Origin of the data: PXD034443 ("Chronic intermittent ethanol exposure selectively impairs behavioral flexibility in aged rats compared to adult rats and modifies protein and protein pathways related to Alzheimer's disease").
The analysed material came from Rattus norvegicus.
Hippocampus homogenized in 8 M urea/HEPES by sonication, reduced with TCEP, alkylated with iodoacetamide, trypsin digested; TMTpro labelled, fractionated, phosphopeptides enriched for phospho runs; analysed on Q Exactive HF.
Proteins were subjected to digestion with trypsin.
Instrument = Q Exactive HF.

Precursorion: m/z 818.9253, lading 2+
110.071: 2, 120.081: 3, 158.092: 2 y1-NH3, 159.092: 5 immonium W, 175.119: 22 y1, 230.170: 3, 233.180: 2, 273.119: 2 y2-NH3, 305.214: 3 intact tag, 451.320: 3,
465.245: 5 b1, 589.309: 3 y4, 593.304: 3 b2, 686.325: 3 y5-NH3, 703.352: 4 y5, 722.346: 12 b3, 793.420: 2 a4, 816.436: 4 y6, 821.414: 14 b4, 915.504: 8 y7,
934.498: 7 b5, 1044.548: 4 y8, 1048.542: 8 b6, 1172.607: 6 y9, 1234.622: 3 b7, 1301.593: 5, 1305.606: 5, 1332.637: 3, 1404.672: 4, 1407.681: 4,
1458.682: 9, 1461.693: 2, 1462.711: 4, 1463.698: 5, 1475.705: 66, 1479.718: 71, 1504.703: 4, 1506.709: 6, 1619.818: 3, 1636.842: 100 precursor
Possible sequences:
- (+304.21)-C(+57.02)QEVINWLDR [0.99]
PTMs: a TMTpro tag on the N-terminus and carbamidomethylation on C1 | Bonds covered: 8 of 9 | Protein's organism: Rattus norvegicus | Neutral mass: 1635.836 Da